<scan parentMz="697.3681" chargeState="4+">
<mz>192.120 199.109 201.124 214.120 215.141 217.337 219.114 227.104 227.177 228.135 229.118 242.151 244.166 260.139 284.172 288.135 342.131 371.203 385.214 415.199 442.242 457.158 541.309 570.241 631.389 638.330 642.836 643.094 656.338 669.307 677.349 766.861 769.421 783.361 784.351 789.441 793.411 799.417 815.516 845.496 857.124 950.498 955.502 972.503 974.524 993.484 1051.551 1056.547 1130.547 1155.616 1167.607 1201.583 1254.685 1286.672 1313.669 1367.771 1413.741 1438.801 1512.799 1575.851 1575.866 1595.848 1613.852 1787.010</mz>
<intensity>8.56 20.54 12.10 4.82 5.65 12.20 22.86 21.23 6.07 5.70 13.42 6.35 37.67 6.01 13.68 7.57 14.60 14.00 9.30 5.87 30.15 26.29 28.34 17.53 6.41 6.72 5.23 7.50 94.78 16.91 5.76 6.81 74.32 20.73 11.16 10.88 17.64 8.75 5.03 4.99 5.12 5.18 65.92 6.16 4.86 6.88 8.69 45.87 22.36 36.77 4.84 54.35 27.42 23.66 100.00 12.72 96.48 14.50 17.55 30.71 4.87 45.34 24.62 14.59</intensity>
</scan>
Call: AFPEDDLVNPIHALVVTWLDVASHK
Est. probability: 0.99
Mods: none | Formula: C129H196N32O37 | Precursor error: -0.2 ppm | Matched intensity: 44% | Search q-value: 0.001 | Species: Danio rerio | Order not fixed by the main ion series: A1-F2, P3-I11, H24-K25
Explained peaks: 219.11 [b_2]; 284.17 [y_2]; 342.13 [internal PED]; 371.20 [y_3]; 385.21 [y_7++]; 415.20 [internal WLD]; 442.24 [y_4]; 457.16 [internal PEDD]; 541.31 [y_5]; 570.24 [internal PEDDL]; 631.39 [internal PIHALV]; 638.33 [y_6-H2O]; 656.34 [y_6]; 669.31 [internal PEDDLV]; 769.42 [y_7]; 955.50 [y_8]; 1056.55 [y_9]; 1155.62 [y_10]; 1254.69 [y_11]; 1367.77 [y_12]; 1438.80 [y_13]; 1575.87 [y_14]

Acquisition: The sample was sourced from Danio rerio. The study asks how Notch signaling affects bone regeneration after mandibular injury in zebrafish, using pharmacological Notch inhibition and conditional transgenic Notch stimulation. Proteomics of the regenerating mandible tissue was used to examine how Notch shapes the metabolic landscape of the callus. Homogenized mandible tissue protein (200 µg) digested by FASP with LysC and trypsin, C18 desalted; nanoUPLC 180 min reversed-phase gradient on Q Exactive HF, positive ESI, Top15 data-dependent HCD. Sample details: material: regenerating mandible tissue. Enzyme: trypsin. The data come from Q Exactive HF. Fragment m/z values are singly charged equivalents where a charge could be assigned, and as recorded otherwise.